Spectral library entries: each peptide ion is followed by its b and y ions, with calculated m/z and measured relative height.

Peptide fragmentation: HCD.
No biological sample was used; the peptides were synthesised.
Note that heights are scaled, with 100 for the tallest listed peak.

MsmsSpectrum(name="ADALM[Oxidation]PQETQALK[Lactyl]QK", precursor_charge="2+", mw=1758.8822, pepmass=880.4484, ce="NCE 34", mz_array=[147.113,187.071,258.108,371.193,475.287,588.372,659.409,888.515,1017.557,1101.488,1242.669], intensity_array=[15,12,59,28,24,10,21,26,19,11,100], ann=["y1","b2","b3","b4","y3","y4","y5","y7","y8","b10","y10"])

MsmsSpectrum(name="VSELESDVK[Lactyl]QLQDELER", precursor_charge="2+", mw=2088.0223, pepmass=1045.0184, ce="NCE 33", mz_array=[175.119,304.162,546.288,789.374,902.458,1030.516,1230.632,1329.701,1444.728,1531.760], intensity_array=[70,26,42,30,58,53,100,35,27,61], ann=["y1","y2","y4","y6","y7","y8","y9","y10","y11","y12"])

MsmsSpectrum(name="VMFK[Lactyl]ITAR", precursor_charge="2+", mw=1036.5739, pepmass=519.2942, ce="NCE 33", mz_array=[175.119,231.116,246.156,330.706,347.204,378.185,404.240,460.288,469.760,578.301,660.404,807.472,938.513], intensity_array=[13,16,4,3,17,1,11,43,3,1,41,100,22], ann=["y1","b2","y2","y5++","y3","b3","y6++","y4","y7++","b4","y5","y6","y7"])

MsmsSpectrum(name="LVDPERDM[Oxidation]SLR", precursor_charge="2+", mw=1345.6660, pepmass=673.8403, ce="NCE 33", mz_array=[175.119,213.160,288.203,328.187,375.235,397.203,510.251,522.270,567.764,637.297,710.383,825.410,1059.478,1172.562], intensity_array=[18,6,3,5,2,5,100,8,2,1,1,15,1,2], ann=["y1","b2","y2","b3","y3","y6++","y8++","y4","y9++","y5","b6","b7","b9","b10"])

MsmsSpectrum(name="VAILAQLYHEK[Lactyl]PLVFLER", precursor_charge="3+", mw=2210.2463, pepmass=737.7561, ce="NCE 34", mz_array=[171.113,175.119,284.197,304.162,417.246,564.314,663.382,670.372,751.904,776.466,808.446,872.475,873.519,907.994,964.536,1021.078,1056.596,1073.635,1202.678,1338.742,1339.737,1502.800,1615.884], intensity_array=[67,45,54,4,8,28,16,39,19,4,16,10,100,66,58,15,20,55,56,7,59,34,7], ann=["b2","y1","b3","y2","y3","y4","y5","y10++","y11++","y6","y12++","y13++","y7","y14++","y15++","y16++","y17++","y8","y9","b11","y10","y11","y12"])